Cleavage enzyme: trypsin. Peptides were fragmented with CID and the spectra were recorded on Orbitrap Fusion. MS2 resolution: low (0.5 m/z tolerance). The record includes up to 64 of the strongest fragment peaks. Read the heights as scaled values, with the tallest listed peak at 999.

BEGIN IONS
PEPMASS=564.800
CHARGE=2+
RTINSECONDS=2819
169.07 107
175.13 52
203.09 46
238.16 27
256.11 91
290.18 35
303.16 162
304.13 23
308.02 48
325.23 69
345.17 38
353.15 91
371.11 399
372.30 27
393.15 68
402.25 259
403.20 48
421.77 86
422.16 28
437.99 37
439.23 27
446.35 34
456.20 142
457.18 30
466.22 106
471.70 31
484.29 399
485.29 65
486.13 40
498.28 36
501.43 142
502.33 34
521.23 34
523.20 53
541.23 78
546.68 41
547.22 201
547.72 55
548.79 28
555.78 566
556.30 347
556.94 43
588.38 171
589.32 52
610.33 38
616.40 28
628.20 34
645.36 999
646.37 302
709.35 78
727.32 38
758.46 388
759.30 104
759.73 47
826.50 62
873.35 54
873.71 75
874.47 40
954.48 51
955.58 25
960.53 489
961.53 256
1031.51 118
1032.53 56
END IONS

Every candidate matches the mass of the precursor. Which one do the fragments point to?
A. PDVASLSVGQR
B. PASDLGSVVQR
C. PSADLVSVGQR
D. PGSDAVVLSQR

The answer is B. Matches among the b and y ions: 6 for A, 19 for B, 12 for C and 5 for D.

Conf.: 0.99
Assignments:
175.13,y1
303.16,y2
402.25,y3
501.43,y4
588.38,y5
645.36,y6
758.46,y7
960.53,y9
1031.51,y10
169.07,b2
256.11,b3
371.11,b4
484.29,b5
541.23,b6
628.20,b7
727.32,b8
826.50,b9
954.48,b10
238.16,b3-H2O
353.15,b4-H2O
466.22,b5-H2O
523.20,b6-H2O
610.33,b7-H2O
709.35,b8-H2O
456.20,a5
555.78,parent-H2O 2+
372.30,b4 isotope
403.20,y3 isotope
485.29,b5 isotope
502.33,y4 isotope
589.32,y5 isotope
646.37,y6 isotope
759.30,y7 isotope
955.58,b10 isotope
961.53,y9 isotope
1032.53,y10 isotope